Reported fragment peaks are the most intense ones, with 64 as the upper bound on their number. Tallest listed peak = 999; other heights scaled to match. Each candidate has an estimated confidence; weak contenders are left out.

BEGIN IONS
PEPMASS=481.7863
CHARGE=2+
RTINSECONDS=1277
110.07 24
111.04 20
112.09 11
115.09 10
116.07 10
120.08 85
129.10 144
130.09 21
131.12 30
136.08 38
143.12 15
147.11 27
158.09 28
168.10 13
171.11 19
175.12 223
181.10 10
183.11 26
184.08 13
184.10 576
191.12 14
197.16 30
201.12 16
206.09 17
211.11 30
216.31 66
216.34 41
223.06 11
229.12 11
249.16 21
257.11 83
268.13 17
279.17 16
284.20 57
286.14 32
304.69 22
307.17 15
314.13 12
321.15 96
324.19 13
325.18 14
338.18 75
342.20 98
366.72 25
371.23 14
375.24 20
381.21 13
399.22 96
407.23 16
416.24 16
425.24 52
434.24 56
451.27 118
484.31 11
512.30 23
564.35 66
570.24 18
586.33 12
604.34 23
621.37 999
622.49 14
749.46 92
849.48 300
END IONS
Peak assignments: 175.12: y(1) | 338.18: y(2) | 451.27: y(3) | 564.35: y(4) | 621.37: y(5) | 849.48: y(6) | 425.24: y(6)++ | 342.20: b(2) | 399.22: b(3) | 512.30: b(4) | 158.09: y(1)-NH3 | 321.15: y(2)-NH3 | 434.24: y(3)-NH3 | 604.34: y(5)-NH3 | 324.19: b(2)-H2O | 325.18: b(2)-NH3 | 381.21: b(3)-H2O | 304.69: b(5)-NH3++ | 371.23: a(3) | 484.31: a(4) | 143.12: int(GI-CO) | 171.11: int(GI) | 284.20: int(GIL) | 286.14: int(K[Succinyl]G) | 112.09: imm(R-NH3) | 136.08: imm(Y)
Candidates:
1. IK[Succinyl]GILYR | 99%
Molecular formula: C45H75N11O12 | Calculated monoisotopic mass: 961.5597 Da | Precursor error: -1.7 ppm | Matched intensity: 61% | Bonds covered: 6 of 6 | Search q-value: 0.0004 | Taxon: Mus musculus | Precursor neutral mass: 961.558 Da | Residues whose order the peaks leave open: none

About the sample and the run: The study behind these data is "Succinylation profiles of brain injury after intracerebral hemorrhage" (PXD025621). Sample source (organism): Mus musculus. The study asks how lysine succinylation of brain proteins changes after intracerebral hemorrhage in mice. Hemorrhage was induced by collagenase injection into the left striatum, with saline-injected sham controls. Brain tissue was taken 3 days later for label-free quantitative succinylproteomics, with three biological replicates per group. Sample conditions: strain: C57BL/6; material: brain tissue; treatment: sham (saline injection); time: 3 days after surgery; extract: succinyllysine-enriched peptides. The sample was digested using trypsin. The fragmentation method was HCD, and the measurements were made on Q Exactive HF.